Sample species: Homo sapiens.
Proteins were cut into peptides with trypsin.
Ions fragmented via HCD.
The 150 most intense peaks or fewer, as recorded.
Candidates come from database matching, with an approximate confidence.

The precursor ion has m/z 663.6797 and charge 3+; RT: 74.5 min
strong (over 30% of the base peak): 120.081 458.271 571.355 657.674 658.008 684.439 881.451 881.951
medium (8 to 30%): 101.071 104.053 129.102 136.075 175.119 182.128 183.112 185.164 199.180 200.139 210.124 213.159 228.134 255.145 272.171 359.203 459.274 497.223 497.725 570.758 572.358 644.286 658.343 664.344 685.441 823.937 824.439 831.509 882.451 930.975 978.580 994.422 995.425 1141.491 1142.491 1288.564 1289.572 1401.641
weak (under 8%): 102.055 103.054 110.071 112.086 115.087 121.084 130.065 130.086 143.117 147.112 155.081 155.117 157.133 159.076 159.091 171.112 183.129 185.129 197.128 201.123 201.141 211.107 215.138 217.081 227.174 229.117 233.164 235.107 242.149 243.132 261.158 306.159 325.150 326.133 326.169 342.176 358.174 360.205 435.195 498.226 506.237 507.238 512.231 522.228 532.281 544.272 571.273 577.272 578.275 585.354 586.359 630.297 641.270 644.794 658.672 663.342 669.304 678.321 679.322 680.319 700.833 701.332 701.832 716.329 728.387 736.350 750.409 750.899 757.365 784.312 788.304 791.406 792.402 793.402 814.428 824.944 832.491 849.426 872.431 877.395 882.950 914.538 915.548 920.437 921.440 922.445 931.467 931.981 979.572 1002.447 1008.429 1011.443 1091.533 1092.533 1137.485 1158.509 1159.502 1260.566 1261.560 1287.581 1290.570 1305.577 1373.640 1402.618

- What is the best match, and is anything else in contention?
  QVDFSRYDFFLLVSPR
Probability: 0.99

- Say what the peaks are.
  101.071 a1+, 112.086 immonium R-NH3, 120.081 immonium F, 121.084 immonium F M+1, 136.075 immonium Y, 175.119 y1+, 185.164 internal-LV-CO, 199.180 internal-LL-CO, 200.139 a2+, 201.141 a2+ M+1, 210.124 b2-H2O+, 211.107 b2-NH3+, 213.159 internal-LV, 227.174 internal-LL, 228.134 b2+, 233.164 internal-FL-CO, 235.107 internal-FS, 255.145 y2-NH3+, 261.158 internal-FL, 272.171 y2+, 325.150 b3-H2O+, 326.133 b3-NH3+, 342.176 y3-NH3+, 359.203 y3+, 360.205 y3+ M+1, 435.195 internal-RYD, 458.271 y4+, 459.274 y4+ M+1, 497.223 b8-H2O++, 497.725 b8-H2O++ M+1, 498.226 b8-H2O++ M+2, 506.237 internal-DFSR, 507.238 internal-DFSR M+1, 522.228 internal-SRYD, 570.758 b9-H2O++, 571.355 y5+, 572.358 y5+ M+1, 644.286 b10-H2O++, 657.674 p-H2O+++, 658.008 p-NH3+++, 658.343 p-NH3+++ M+1, 658.672 p-NH3+++ M+2, 684.439 y6+, 685.441 y6+ M+1, 700.833 b11-H2O++, 701.332 b11-H2O++ M+1, 701.832 b11-H2O++ M+2, 716.329 b6-NH3+, 750.409 y12++, 823.937 y13++, 824.439 y13++ M+1, 824.944 y13++ M+2, 831.509 y7+, 881.451 y14++, 881.951 y14++ M+1, 882.451 y14++ M+2, 882.950 y14++ M+3, 930.975 y15++, 978.580 y8+, 994.422 b8-NH3+, 995.425 b8-NH3+ M+1, 1011.443 b8+, 1141.491 b9-NH3+, 1142.491 b9-NH3+ M+1, 1158.509 b9+, 1159.502 b9+ M+1, 1287.581 b10-H2O+, 1288.564 b10-NH3+, 1289.572 b10-NH3+ M+1, 1290.570 b10-NH3+ M+2, 1305.577 b10+, 1401.641 b11-NH3+

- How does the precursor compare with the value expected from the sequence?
  Error +0.8 ppm vs. calculated m/z 663.6791.

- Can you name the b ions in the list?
  b2, b8, b9 and b10.